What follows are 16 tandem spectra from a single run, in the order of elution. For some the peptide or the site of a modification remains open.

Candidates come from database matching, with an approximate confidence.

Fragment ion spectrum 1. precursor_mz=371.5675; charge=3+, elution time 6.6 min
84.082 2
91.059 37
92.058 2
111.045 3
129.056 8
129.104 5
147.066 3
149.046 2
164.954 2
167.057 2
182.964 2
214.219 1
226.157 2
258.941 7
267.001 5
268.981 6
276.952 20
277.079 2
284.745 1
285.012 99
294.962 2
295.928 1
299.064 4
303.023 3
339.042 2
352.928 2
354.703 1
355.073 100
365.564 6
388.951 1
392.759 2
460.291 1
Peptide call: no reliable match
Neutral mass: 1111.681 Da

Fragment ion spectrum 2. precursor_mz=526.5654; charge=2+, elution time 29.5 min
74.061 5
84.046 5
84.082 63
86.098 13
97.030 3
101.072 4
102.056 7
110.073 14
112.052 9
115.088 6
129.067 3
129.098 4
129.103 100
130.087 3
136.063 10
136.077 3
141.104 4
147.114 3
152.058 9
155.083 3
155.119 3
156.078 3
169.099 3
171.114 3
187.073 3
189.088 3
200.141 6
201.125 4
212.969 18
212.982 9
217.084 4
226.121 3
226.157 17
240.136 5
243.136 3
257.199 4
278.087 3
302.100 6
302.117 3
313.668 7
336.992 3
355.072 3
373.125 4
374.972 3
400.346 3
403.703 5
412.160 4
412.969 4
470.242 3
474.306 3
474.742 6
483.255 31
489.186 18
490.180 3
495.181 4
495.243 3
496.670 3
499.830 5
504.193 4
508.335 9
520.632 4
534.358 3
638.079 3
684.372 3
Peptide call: no reliable match
Neutral mass: 1051.116 Da

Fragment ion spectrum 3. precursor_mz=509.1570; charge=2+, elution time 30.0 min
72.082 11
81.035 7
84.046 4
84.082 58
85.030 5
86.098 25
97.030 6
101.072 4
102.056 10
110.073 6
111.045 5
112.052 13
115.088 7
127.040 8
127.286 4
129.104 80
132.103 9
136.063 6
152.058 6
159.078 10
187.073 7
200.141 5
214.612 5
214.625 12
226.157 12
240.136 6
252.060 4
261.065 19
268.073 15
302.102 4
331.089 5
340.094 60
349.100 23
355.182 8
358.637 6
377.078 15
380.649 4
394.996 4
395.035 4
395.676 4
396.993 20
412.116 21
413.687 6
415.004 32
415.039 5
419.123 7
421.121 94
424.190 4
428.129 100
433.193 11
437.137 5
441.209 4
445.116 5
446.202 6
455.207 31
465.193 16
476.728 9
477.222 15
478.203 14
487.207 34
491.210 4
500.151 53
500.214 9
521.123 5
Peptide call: DECSENM[+15.9949]CA (doubtful)
Neutral mass: 1016.299 Da
Fragment assignments:
y3+ 340.09
p-H2O++ 500.15
immonium E-H2O 84.05
immonium E 102.06

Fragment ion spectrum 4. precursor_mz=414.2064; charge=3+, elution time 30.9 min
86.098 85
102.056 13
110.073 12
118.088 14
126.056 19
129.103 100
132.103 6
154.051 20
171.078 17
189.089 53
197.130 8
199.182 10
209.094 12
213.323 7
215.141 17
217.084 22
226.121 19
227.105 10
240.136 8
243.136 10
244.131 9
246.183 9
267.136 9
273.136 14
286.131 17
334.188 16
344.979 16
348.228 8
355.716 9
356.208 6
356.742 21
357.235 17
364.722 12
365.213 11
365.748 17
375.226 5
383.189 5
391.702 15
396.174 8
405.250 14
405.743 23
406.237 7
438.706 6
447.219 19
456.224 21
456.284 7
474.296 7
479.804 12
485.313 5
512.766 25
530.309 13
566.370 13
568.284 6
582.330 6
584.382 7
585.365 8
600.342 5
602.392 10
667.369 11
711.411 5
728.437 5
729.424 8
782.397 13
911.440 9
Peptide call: SEIEDHNRQL (confident)
Bond coverage: 6 of 9
Neutral mass: 1239.597 Da
Order not shown by the fragments: S1-E2, N7-Q9
Fragment assignments:
y1+ 132.10
y4+ 530.31
y5+ 667.37
y5++ 334.19
y6+ 782.40
y6++ 391.70
y7+ 911.44
y7++ 456.22
y8++ 512.77
b2+ 217.08
y2-NH3+ 243.14
y6-NH3++ 383.19
y7-H2O++ 447.22
y9-H2O++ 568.28
a2+ 189.09
immonium L/I 86.10
immonium E 102.06
immonium H 110.07

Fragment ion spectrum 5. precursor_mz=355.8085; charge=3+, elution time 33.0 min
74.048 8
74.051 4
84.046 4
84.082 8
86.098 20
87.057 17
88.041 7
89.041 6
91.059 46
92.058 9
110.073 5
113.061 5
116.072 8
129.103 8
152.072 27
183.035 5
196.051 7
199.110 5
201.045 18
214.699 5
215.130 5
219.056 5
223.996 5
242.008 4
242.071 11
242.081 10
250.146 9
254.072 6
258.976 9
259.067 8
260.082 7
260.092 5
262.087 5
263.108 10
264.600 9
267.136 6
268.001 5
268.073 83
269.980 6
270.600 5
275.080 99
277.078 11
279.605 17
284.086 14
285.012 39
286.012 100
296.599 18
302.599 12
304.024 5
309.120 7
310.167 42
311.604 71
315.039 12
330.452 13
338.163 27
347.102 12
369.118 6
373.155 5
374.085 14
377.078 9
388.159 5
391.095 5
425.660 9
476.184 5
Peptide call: no reliable match
Neutral mass: 1064.404 Da

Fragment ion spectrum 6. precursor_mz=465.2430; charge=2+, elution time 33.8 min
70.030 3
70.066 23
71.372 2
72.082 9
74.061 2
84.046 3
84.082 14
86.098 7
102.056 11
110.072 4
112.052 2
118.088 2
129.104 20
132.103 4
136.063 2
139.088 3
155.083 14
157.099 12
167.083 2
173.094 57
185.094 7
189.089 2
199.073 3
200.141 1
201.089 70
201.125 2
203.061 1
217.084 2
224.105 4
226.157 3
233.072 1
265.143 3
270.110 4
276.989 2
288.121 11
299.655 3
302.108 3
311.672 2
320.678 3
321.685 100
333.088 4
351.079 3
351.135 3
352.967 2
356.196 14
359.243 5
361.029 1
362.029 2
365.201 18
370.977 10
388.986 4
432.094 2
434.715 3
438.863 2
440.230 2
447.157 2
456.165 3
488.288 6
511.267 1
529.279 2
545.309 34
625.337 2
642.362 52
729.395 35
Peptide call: EASGPREAL (doubtful); EASPGREAL (doubtful)
Two adjacent residues could be the other way round.
Neutral mass: 928.471 Da
Fragment assignments (first sequence):
y1+ 132.10
y4+ 488.29
y6+ 642.36
y6++ 321.69
y7+ 729.40
y7++ 365.20
b2+ 201.09
b3+ 288.12
b6++ 299.66
y6-NH3+ 625.34
y7-H2O++ 356.20
b3-H2O+ 270.11
a1+ 102.06
a2+ 173.09
int GP 155.08
int GPRE 440.23
immonium P 70.07
immonium E-H2O 84.05
immonium L/I 86.10

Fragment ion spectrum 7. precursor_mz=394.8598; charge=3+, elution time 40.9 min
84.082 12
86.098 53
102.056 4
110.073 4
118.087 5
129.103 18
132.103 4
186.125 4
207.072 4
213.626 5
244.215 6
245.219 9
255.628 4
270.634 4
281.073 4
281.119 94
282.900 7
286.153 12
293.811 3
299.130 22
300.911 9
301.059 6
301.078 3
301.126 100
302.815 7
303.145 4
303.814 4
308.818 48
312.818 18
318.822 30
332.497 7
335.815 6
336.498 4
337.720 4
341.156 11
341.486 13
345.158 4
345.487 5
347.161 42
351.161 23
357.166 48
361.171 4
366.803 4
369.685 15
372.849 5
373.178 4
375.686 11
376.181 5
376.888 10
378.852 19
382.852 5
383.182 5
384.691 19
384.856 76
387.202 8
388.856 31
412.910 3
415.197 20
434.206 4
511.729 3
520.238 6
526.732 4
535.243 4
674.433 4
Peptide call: unidentified
Neutral mass: 1181.558 Da

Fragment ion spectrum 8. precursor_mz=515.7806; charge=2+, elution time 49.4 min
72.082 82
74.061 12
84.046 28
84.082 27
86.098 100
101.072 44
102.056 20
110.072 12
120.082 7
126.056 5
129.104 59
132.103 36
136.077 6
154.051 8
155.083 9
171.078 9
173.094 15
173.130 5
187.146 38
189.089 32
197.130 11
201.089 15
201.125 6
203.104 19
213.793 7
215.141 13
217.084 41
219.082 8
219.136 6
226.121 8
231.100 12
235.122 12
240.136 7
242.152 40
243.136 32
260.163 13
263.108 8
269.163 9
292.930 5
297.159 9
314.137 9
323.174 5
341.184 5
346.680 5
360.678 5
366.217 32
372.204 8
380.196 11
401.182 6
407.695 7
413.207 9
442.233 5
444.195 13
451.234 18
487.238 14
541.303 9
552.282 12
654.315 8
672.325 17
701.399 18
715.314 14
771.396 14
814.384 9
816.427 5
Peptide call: TEKPDTVQL (fairly confident)
Bond coverage: 4 of 8
Neutral mass: 1029.547 Da
Order not shown by the fragments: T1-E2, K3-T6
Fragment assignments:
y1+ 132.10
y2+ 260.16
b2+ 231.10
b6+ 672.33
b7+ 771.40
y2-H2O+ 242.15
y2-NH3+ 243.14
b3-H2O+ 341.18
b6-H2O+ 654.32
a1+ 74.06
a2+ 203.10
int PDT 314.14
int PDTV 413.21
int KPDT 442.23
immonium V 72.08
immonium E-H2O 84.05
immonium K-NH3 84.08
immonium L/I 86.10
immonium Q 101.07
immonium E 102.06

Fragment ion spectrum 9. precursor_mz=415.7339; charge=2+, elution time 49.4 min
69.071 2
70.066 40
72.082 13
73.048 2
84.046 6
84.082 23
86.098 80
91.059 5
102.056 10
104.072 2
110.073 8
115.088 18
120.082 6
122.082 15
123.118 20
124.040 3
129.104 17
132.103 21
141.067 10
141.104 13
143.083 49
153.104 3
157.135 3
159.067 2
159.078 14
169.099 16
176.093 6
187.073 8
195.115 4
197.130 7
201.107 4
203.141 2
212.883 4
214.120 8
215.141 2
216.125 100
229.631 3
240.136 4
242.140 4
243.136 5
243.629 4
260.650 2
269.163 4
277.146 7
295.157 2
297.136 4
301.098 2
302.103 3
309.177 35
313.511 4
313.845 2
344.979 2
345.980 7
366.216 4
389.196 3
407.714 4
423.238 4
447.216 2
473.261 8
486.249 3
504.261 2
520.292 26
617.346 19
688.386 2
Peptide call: no peptide assigned
Neutral mass: 829.453 Da

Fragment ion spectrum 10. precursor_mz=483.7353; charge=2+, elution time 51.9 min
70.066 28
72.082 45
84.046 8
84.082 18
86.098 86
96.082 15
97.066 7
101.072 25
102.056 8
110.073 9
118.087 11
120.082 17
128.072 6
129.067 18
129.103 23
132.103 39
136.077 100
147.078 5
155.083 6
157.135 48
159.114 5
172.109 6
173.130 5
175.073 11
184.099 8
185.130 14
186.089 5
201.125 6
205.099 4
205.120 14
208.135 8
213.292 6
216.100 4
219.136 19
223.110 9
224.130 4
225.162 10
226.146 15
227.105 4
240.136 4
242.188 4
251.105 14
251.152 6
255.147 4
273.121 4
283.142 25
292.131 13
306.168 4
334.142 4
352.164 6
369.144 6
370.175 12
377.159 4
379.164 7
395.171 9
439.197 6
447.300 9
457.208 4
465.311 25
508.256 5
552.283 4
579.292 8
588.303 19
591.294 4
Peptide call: GAYSPGQSSL (fairly confident)
Bond coverage: 6 of 9
Neutral mass: 965.456 Da
Order not shown by the fragments: G1-A2, P5-Q7
Fragment assignments:
y1+ 132.10
y2+ 219.14
y3+ 306.17
y6+ 588.30
b2+ 129.07
b3+ 292.13
b4+ 379.16
y2-H2O+ 201.13
a2+ 101.07
int SS-CO 147.08
int PG 155.08
int SS 175.07
int GQ 186.09
int QS 216.10
int YS-CO 223.11
int YS 251.11
int GQS 273.12
int PGQ 283.14
int SPGQ 370.18
int PGQSS 457.21
immonium P 70.07
immonium Q-NH3 84.05
immonium L/I 86.10
immonium Y 136.08

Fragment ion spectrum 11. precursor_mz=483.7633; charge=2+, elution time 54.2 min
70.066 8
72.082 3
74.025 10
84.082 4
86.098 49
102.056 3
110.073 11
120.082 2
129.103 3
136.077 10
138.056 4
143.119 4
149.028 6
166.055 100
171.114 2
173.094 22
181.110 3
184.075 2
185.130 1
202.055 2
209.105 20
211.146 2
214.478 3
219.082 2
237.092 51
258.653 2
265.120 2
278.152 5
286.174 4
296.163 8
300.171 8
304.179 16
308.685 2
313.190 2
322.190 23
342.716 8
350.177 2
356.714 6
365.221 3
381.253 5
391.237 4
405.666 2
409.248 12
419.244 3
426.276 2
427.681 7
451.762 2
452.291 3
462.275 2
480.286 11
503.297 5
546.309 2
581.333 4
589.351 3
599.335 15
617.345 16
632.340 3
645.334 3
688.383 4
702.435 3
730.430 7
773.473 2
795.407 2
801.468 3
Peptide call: HAIPPTLAM(+15.99) (fairly confident)
Bond coverage: 7 of 8
Neutral mass: 965.512 Da
Order not shown by the fragments: H1-A2
Fragment assignments:
y1+ 166.06
y2+ 237.09
y3+ 350.18
y6+ 645.33
b2+ 209.11
b3+ 322.19
b4+ 419.24
b5++ 258.65
b6+ 617.35
b7+ 730.43
b8+ 801.47
y1-CH4SO+ 102.06
y2-CH4SO+ 173.09
y2-H2O+ 219.08
y3-CH4SO+ 286.17
y6-CH4SO+ 581.33
b3-H2O+ 304.18
b6-H2O+ 599.34
b6-H2O++ 300.17
b7-H2O++ 356.71
a2+ 181.11
a6+ 589.35
a7+ 702.44
a8+ 773.47
p-CH4SO++ 451.76
int AI 185.13
int IP 211.15
int PPT-H2O 278.15
int PPT 296.16
int IPPT 409.25
int PPTLA 480.29
immonium P 70.07
immonium L/I 86.10
immonium H 110.07

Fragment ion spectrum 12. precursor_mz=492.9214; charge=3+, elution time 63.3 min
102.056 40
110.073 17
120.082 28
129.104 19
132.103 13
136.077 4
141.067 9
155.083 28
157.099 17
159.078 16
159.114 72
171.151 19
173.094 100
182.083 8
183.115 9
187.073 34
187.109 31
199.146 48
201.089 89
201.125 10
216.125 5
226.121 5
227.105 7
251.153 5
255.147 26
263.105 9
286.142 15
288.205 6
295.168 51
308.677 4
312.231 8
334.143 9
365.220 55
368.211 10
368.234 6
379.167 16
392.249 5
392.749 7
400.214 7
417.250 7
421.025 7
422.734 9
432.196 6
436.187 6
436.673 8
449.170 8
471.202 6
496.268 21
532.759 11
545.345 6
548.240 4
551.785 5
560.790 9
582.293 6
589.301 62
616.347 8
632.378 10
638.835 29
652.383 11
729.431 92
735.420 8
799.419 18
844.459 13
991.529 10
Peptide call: AEVGEFDPSKERL (confident)
Bond coverage: 11 of 12
Neutral mass: 1475.742 Da
Order not shown by the fragments: A1-E2
Fragment assignments:
y1+ 132.10
y2+ 288.21
y3+ 417.25
y4+ 545.35
y5+ 632.38
y6+ 729.43
y6++ 365.22
y7+ 844.46
y7++ 422.73
y8+ 991.53
y8++ 496.27
y9++ 560.79
y10++ 589.30
y11++ 638.84
b2+ 201.09
y9-H2O++ 551.79
a2+ 173.09
int VG-CO 129.10
int VG 157.10
int GE-CO 159.08
int GE 187.07
int FD 263.11
int EVG 286.14
int GEF 334.14
int GEFD 449.17
immonium E 102.06
immonium F 120.08

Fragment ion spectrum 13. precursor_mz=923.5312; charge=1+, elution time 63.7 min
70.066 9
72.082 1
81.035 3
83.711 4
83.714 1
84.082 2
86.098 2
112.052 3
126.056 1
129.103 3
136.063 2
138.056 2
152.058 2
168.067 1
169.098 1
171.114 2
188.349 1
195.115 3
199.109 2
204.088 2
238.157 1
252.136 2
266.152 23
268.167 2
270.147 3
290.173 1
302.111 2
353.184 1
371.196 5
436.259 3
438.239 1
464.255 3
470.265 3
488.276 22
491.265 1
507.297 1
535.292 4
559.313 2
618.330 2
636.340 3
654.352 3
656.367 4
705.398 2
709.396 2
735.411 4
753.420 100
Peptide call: AVPPAPTATV (fairly confident)
Bond coverage: 6 of 9
Neutral mass: 922.524 Da
Order not shown by the fragments: A1-V2, P6-T7, T9-V10
Fragment assignments:
y3+ 290.17
y5+ 488.28
y6+ 559.31
y7+ 656.37
y8+ 753.42
b2+ 171.11
b3+ 268.17
b5+ 436.26
b8+ 705.40
y5-H2O+ 470.27
y8-H2O+ 735.41
int PA 169.10
int PP 195.12
int PT 199.11
int APT-H2O 252.14
int PPA 266.15
int APT 270.15
int PTAT 371.20
int PAPTA 438.24
int PPAPT 464.26
int PPAPTA 535.29
immonium P 70.07
immonium V 72.08

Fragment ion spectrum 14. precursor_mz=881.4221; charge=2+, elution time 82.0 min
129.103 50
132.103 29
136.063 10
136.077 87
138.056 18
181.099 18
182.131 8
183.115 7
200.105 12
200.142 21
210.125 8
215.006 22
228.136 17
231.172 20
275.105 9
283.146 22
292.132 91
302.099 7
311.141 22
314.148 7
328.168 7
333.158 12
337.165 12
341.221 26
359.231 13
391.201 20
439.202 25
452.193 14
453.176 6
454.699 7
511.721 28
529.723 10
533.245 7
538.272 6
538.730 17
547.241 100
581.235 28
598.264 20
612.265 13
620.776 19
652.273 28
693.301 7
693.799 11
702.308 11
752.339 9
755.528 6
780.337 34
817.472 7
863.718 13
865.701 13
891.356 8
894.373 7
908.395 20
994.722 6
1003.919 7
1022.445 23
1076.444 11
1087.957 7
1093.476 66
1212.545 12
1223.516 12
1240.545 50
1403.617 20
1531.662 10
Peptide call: AQHDEAQQNAFYQVL (confident)
Bond coverage: 13 of 14
Neutral mass: 1760.830 Da
Order not shown by the fragments: A1-Q2
Fragment assignments:
y1+ 132.10
y2+ 231.17
y3+ 359.23
b2+ 200.11
b3+ 337.17
b4+ 452.19
b5+ 581.24
b6+ 652.27
b7+ 780.34
b8+ 908.40
b8++ 454.70
b9+ 1022.45
b9++ 511.72
b10+ 1093.48
b10++ 547.24
b11+ 1240.55
b11++ 620.78
b12+ 1403.62
b12++ 702.31
b13+ 1531.66
y3-H2O+ 341.22
b10-NH3+ 1076.44
b10-NH3++ 538.73
b11-NH3+ 1223.52
b11-NH3++ 612.27
b12-H2O++ 693.30
b12-NH3++ 693.80
a7+ 752.34
a11+ 1212.55
int QV-CO 200.14
int QV 228.14
int FY-CO 283.15
int YQ 292.13
int FY 311.14
int QNA 314.15
int AQQ 328.17
int NAF 333.16
int YQV 391.20
int FYQ 439.20
int HDEA 453.18
int FYQV 538.27
immonium Y 136.08

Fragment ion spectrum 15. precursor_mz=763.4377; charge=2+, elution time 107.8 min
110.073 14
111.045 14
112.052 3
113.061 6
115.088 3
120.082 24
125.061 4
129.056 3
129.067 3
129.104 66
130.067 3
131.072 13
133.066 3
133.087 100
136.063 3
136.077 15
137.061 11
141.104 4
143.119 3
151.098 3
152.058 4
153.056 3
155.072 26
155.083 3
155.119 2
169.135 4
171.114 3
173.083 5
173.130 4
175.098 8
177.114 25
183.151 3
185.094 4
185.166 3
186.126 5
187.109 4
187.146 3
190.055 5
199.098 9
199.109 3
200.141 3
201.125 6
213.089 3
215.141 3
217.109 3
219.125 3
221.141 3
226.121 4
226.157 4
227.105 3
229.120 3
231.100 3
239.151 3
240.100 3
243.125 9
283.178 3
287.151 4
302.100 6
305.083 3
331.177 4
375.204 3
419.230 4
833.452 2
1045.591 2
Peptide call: unknown
Neutral mass: 1524.861 Da

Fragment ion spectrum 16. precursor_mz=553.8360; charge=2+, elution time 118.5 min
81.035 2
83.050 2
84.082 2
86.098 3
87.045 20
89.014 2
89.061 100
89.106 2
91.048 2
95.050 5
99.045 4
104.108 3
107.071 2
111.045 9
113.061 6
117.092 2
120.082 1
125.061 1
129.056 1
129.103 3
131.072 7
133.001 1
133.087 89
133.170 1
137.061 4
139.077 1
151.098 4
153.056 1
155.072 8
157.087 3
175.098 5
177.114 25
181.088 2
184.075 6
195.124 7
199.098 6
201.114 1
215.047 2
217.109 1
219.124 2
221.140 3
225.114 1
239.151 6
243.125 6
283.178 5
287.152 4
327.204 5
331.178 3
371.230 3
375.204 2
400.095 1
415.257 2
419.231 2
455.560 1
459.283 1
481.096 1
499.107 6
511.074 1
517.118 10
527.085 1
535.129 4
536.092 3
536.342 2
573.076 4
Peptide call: no reliable match
Neutral mass: 1105.657 Da

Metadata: Sample organism: Homo sapiens. Sample conditions: strain: HAP1; material: cultured cells; extract: HLA class I immunopeptides (W6/32 immunoprecipitation). These are peptides measured without any protease digest. Tandem mass spectra were obtained on Q Exactive HF by means of HCD fragmentation.